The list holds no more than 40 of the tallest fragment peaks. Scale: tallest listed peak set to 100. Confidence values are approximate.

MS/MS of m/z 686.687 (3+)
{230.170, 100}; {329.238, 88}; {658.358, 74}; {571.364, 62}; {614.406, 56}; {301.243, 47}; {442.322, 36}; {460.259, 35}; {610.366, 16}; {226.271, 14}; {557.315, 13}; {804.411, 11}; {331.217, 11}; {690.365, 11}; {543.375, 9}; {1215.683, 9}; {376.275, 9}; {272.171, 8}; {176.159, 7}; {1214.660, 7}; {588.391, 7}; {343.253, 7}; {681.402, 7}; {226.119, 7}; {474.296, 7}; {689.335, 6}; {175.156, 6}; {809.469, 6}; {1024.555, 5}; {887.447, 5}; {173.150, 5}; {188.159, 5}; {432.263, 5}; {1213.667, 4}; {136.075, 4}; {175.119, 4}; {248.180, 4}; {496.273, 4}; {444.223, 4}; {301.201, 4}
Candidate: [+229.1629]-LMSENTEGSAQAPQLPR, probable
Chemical formula: C83[13C]4H145N24[15N]O30S
Monoisotopic mass: 2057.0414 Da
Backbone bonds with an ion: 10 of 16
Residues the ladder does not order: S3-E4, T6-E7, G8-A10, P13-L15
Assignments: 175.119 is y1; 272.171 is y2; 610.366 is y5; 681.402 is y6; 809.469 is y7; 1024.555 is y10; 343.253 is b1; 474.296 is b2; 690.365 is b4; 804.411 is b5; 887.447 is b6-H2O; 230.170 is whole tag

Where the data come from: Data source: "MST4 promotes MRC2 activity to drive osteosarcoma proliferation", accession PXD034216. The sample comes from Homo sapiens. Sample conditions: strain: SaOS-2; material: osteosarcoma cells; tmt mix: MST4 overexpression and empty vector control, three replicates each. Protease used: trypsin. Fragment spectra were generated by HCD and measured on Orbitrap Fusion.